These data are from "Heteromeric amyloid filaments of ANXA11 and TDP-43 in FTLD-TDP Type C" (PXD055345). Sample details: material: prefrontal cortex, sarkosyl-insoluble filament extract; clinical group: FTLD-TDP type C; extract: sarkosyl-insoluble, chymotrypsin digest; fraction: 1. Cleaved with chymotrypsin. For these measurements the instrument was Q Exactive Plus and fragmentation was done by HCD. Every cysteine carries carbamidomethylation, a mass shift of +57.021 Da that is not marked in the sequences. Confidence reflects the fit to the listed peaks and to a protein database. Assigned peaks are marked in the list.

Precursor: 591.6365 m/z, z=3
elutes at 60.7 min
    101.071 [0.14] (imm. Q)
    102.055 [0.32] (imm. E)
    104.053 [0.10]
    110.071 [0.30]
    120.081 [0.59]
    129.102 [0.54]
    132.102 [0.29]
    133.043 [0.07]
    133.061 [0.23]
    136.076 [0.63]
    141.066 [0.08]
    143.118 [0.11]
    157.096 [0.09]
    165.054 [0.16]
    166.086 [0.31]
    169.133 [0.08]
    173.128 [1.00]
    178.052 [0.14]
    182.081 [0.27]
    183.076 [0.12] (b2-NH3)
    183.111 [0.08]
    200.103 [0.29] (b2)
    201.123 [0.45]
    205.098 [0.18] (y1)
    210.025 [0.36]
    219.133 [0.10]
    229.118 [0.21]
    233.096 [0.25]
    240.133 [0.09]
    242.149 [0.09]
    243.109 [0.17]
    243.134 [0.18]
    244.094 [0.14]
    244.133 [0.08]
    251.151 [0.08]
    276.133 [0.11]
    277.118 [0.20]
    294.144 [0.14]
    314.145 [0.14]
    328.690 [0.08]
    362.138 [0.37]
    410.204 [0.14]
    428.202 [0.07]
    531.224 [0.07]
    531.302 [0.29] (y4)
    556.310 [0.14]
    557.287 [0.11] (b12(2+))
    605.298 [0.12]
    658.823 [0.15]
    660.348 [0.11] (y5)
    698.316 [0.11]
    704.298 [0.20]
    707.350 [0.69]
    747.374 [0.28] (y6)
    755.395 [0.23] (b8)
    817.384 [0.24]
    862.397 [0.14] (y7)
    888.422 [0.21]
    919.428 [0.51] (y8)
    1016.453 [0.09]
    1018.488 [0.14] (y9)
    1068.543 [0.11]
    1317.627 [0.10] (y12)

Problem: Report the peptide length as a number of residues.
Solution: The peptide is 17 residues long.

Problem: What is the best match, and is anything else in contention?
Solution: {"AQAGKEVAVGDSEGRIW": "99%"}